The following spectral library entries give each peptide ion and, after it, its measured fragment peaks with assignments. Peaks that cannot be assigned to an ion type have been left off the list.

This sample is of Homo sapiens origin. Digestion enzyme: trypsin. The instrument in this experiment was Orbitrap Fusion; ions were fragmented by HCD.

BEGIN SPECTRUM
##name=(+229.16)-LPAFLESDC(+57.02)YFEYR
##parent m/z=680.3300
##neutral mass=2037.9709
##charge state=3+
102.055 : 111 immonium E
120.081 : 403 immonium F
133.043 : 97 immonium C(cam)
136.075 : 130 immonium Y
175.119 : 141 y1
230.170 : 205 intact tag
338.182 : 215 y2
343.254 : 296 b1
467.225 : 102 y3
511.343 : 440 b3
614.293 : 261 y4
630.418 : 115 a4
658.413 : 1000 b4
771.497 : 270 b5
777.357 : 249 y5
900.544 : 109 b6
937.386 : 268 y6
1052.414 : 166 y7
1139.446 : 322 y8
1250.482 : 97 y9-H2O
1268.488 : 180 y9
END SPECTRUM
Match confidence: confident, 99%

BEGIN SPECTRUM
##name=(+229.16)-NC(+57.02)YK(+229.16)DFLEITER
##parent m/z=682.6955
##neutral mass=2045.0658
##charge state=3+
120.081 : 133 immonium F
175.119 : 769 y1
230.170 : 488 intact tag
344.213 : 147 b1
512.788 : 130 b4^2
518.293 : 305 y4
570.300 : 891 b5^2
643.835 : 300 b6^2
676.694 : 146 precursor-H2O^3
677.024 : 385 precursor-NH3^3
700.375 : 645 b7^2
764.898 : 1000 b8^2
821.442 : 273 b9^2
871.962 : 157 b10^2
907.489 : 656 y7
936.478 : 360 b11^2
END SPECTRUM
Match confidence: confident, 99%

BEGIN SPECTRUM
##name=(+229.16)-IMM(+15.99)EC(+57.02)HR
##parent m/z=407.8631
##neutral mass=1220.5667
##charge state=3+
102.055 : 164 immonium E
104.053 : 238 immonium M
110.071 : 655 immonium H
133.043 : 105 immonium C(cam)
158.093 : 75 y1-NH3
175.119 : 509 y1
228.095 : 91 y3-NH3^2
230.170 : 597 intact tag
236.608 : 96 y3^2
292.124 : 73 y4-H2O^2
295.151 : 74 y2-NH3
298.097 : 87 int C(+57.02)H
312.178 : 384 y2
315.259 : 340 a1
343.254 : 1000 b1
386.530 : 140 precursor-CH4SO^3
455.182 : 94 y3-NH3
472.209 : 501 y3
474.295 : 805 b2
557.332 : 223 b3-CH4SO
583.241 : 183 y4-H2O
601.251 : 288 y4
621.330 : 87 b3
684.289 : 182 y5-CH4SO
686.375 : 105 b4-CH4SO
END SPECTRUM
Match confidence: confident, 98%